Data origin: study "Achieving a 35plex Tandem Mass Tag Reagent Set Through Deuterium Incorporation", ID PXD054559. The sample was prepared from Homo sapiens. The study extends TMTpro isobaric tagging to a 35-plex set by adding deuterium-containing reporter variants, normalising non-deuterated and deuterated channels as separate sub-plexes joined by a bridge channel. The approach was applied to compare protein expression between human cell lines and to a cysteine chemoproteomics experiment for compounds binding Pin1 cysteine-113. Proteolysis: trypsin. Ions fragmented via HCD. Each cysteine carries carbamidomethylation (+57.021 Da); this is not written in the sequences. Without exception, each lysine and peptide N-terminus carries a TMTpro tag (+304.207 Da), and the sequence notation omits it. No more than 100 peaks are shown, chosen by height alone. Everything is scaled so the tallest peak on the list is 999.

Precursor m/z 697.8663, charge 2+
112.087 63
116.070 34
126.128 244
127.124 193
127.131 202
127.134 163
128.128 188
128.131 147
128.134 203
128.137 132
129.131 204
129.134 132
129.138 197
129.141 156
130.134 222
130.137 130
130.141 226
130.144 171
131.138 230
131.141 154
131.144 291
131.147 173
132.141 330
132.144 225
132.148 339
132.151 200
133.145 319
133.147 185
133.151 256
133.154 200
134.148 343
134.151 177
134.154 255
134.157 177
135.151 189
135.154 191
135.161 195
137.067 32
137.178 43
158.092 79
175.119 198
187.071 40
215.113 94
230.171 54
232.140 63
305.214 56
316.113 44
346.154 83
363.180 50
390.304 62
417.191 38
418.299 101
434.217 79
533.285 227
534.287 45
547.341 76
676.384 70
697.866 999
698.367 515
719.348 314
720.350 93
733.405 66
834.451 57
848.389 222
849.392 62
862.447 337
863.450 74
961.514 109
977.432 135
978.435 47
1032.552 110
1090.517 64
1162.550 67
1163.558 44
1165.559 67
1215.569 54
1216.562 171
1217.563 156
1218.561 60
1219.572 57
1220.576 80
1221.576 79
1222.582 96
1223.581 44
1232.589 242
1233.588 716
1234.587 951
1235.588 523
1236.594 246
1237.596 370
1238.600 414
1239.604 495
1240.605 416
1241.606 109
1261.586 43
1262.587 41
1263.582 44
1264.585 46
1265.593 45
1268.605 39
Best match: LEEGEVAMGR
Conf.: confident
Mods: only the fixed ones
Formula: C52[13C]7H100N14[15N]2O20S
Precursor mass error: -1.1 ppm
Bonds covered: 9 of 9
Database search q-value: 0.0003
Neutral mass: 1393.718 Da
Residues the ladder does not order: none
Ion assignments:
m/z 175.12: y(1)
m/z 232.14: y(2)
m/z 363.18: y(3)
m/z 434.22: y(4)
m/z 533.29: y(5)
m/z 719.35: y(7)
m/z 848.39: y(8)
m/z 977.43: y(9)
m/z 418.30: b(1)
m/z 547.34: b(2)
m/z 676.38: b(3)
m/z 733.41: b(4)
m/z 862.45: b(5)
m/z 961.51: b(6)
m/z 1032.55: b(7)
m/z 158.09: y(1)-NH3
m/z 215.11: y(2)-NH3
m/z 346.15: y(3)-NH3
m/z 417.19: y(4)-NH3
m/z 390.30: a(1)
m/z 834.45: a(5)
m/z 697.87: precursor++
m/z 316.11: int(EEG)
m/z 112.09: immonium R-NH3
m/z 305.21: tag ion
m/z 126.13: tag reporter
m/z 127.12: tag reporter
m/z 127.13: tag reporter
m/z 127.13: tag reporter
m/z 128.13: tag reporter
m/z 128.13: tag reporter
m/z 128.13: tag reporter
m/z 128.14: tag reporter
m/z 129.13: tag reporter
m/z 129.13: tag reporter
m/z 129.14: tag reporter
m/z 129.14: tag reporter
m/z 130.13: tag reporter
m/z 130.14: tag reporter
m/z 130.14: tag reporter
m/z 130.14: tag reporter
m/z 131.14: tag reporter
m/z 131.14: tag reporter
m/z 131.14: tag reporter
m/z 131.15: tag reporter
m/z 132.14: tag reporter
m/z 132.14: tag reporter
m/z 132.15: tag reporter
m/z 132.15: tag reporter
m/z 133.15: tag reporter
m/z 133.15: tag reporter
m/z 133.15: tag reporter
m/z 133.15: tag reporter
m/z 134.15: tag reporter
m/z 134.15: tag reporter
m/z 134.15: tag reporter
m/z 134.16: tag reporter
m/z 135.15: tag reporter
m/z 135.15: tag reporter
m/z 135.16: tag reporter
m/z 534.29: y(5) iso1
m/z 698.37: precursor++ iso1
m/z 720.35: y(7) iso1
m/z 849.39: y(8) iso1
m/z 863.45: b(5) iso1
m/z 978.44: y(9) iso1